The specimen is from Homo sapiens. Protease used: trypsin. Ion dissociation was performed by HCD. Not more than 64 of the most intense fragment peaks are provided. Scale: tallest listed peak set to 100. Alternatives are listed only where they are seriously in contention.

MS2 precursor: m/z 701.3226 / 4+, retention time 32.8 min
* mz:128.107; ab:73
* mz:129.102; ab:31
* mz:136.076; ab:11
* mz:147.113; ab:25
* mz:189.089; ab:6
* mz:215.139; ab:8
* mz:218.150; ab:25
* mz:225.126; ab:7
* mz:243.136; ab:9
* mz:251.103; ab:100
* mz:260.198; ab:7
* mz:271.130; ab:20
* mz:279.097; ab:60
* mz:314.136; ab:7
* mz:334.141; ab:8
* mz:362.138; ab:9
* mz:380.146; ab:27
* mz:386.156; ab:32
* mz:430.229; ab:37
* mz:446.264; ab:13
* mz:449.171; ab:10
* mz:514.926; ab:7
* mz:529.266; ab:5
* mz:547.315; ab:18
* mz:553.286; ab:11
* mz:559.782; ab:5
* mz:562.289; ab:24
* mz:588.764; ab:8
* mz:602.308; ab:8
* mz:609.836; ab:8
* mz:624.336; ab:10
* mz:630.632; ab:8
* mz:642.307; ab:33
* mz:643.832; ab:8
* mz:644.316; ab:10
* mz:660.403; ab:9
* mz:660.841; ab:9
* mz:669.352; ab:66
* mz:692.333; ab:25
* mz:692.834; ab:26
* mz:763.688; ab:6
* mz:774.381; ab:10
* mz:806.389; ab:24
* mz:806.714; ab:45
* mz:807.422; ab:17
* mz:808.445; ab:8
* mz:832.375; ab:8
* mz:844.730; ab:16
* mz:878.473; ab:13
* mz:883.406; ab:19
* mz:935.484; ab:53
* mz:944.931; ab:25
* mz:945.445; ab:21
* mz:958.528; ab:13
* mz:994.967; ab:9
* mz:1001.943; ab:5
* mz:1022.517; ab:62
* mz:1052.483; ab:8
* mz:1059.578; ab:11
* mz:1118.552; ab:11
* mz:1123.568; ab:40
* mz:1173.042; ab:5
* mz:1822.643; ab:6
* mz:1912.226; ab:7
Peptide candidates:
- (ac)-IDDPTDSKPEDWDKPEHIPDPDAK | probable
Modified residues: acetylation on the N-terminus; Elemental formula: C122H180N30O46; Calculated mass: 2801.2668 Da; Precursor error: -2.0 ppm; Measured neutral mass: 2801.261 Da; Residues whose order the peaks leave open: I1-D2, P4-D6, S7-K8, P9-D11, W12-K14, P15-I18, P19-D20, P21-D22
Interpreted peaks:
mz,ion
128.107,a1
430.229,y4
642.307,y6
386.156,b3
129.102,y1-H2O
944.931,y16²⁺
218.150,y2
147.113,y1
806.389,y21³⁺
271.130,b2
844.730,y22³⁺
1118.552,y10
774.381,y13²⁺
243.136,a2
1052.483,y18²⁺
314.136,internal-DPT
559.782,y10²⁺